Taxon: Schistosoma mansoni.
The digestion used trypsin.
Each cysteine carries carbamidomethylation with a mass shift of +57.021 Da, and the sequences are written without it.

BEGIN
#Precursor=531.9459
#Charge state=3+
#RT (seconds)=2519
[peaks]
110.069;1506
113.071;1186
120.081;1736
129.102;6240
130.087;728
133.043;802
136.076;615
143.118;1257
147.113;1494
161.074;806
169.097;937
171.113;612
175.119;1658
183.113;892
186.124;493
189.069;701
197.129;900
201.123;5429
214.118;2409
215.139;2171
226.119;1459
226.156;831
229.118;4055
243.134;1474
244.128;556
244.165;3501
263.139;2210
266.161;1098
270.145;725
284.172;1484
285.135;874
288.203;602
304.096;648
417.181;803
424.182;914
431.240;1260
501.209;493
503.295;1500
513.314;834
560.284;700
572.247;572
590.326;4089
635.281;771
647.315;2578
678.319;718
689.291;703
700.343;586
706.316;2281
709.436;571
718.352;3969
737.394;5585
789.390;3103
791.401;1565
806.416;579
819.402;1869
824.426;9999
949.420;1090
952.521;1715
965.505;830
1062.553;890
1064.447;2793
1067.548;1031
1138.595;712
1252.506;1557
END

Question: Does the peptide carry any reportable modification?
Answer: None to report.

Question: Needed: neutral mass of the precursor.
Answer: Evaluating 3 × (m/z − 1.00728) gives 1592.816 Da.

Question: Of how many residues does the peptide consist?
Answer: 15 residues in total.

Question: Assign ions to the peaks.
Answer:
  175.119 y(1)
  288.203 y(2)
  503.295 y(4)
  590.326 y(5)
  737.394 y(6)
  824.426 y(7)
  952.521 y(8)
  1067.548 y(9)
  1138.595 y(10)
  214.118 b(3)
  806.416 y(7)-H2O
  186.124 a(3)
  120.081 Imm-F

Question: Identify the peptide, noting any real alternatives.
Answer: GGVLEADKSFSSQLR (99%)
Probably mixed in: VEIGMDCAASEFHK (3+), giving y(1) 147.113, b(2) 229.118, y(2) 284.172, y(3) 431.240, y(4) 560.284, y(5) 647.315, y(6) 718.352, y(7) 789.390, y(8) 949.420, y(9) 1064.447, y(11) 1252.506